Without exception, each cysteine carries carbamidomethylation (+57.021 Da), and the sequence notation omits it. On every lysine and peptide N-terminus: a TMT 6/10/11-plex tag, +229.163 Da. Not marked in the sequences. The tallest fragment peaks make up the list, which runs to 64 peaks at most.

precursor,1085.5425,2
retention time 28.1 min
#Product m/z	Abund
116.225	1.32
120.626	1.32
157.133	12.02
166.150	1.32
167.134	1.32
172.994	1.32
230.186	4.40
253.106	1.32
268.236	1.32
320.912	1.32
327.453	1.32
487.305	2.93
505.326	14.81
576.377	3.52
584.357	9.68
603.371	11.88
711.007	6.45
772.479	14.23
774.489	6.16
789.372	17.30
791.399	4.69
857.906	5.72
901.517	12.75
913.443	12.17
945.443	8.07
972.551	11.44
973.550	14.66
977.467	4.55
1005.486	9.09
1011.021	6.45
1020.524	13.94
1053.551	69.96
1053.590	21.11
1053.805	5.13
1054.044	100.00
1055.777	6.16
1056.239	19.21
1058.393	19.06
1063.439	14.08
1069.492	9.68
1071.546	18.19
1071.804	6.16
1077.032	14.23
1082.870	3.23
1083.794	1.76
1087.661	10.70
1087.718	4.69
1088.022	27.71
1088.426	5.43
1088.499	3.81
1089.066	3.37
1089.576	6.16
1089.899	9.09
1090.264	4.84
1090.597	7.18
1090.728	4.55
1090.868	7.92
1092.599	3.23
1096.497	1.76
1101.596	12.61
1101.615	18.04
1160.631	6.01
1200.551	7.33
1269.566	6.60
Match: VSSVGIEAEGSCNM[Oxidation]QK [90%]
Calculated monoisotopic mass: 2169.0811 Da
Bonds covered: 4 of 15
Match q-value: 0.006
Ions assigned:
y_7: 1069.492
y_9: 1269.566
b_6: 772.479
b_7: 901.517
b_8: 972.551
b_9: 1101.596
y_2-NH3: 487.305
b_4-H2O: 584.357
precursor-CH4SO²⁺: 1053.551
precursor-NH3²⁺: 1077.032
precursor-CH4SO²⁺+i: 1054.044

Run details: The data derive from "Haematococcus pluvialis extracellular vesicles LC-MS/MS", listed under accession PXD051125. Sample details: organism: Haematococcus pluvialis; material: extracellular vesicles from culture medium; treatment: high light (350 µmol/m2/s) and sodium acetate (45 mM) stress; extract: exosome protein extraction kit, tryptic peptides; method: TMT labelling, HPLC fractionation, LC-MS/MS. Digestion enzyme: trypsin.